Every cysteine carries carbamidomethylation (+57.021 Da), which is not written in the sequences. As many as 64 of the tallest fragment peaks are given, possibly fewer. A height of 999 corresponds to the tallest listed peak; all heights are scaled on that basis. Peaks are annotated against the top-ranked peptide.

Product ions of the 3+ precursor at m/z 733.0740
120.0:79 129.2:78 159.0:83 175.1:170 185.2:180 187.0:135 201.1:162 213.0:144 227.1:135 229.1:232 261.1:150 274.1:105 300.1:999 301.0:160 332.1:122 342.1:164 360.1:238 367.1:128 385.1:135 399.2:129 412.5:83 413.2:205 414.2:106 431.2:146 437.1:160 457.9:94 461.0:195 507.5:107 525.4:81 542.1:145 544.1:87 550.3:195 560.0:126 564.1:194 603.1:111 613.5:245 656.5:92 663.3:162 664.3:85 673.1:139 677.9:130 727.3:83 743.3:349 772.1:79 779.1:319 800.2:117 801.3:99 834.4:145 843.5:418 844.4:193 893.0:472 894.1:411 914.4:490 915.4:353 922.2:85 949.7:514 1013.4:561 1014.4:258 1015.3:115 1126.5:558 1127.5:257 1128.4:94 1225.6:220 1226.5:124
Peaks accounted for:
175.1,y1 +R
274.1,y2 +V
437.1,y3 +Y
550.3,y4 +L
663.3,y5 +I
332.1,y5++
914.4,y7 +NH
457.9,y7++
1013.4,y8 +V
1126.5,y9 +L
564.1,y9++
1225.6,y10 +V
613.5,y10++
677.9,y11++ +E
743.3,y12++ +M
779.1,y13++ +A
843.5,y14++ +E
893.0,y15++ +V
949.7,y16++ +I
187.0,b2 +AD
300.1,b3 +I
413.2,b4 +I
834.4,y14-H2O++
159.0,a2
727.3,parent-H2O+++
664.3,y5 isotope
915.4,y7 isotope
1014.4,y8 isotope
1127.5,y9 isotope
1226.5,y10 isotope
Best match: ADIIVEAMEVLVNHILYVR (near certain)
Mods: none; Precursor error: +1.1 ppm; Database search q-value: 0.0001; Order taken from the database: A1-D2, N13-H14

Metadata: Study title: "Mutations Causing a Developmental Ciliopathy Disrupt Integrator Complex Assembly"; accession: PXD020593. Species in the dataset: Drosophila melanogaster and Homo sapiens. Experimental condition: strain: S2. Proteolytic enzyme: trypsin. The data come from Orbitrap Fusion. MS2 resolution: low (0.5 m/z tolerance).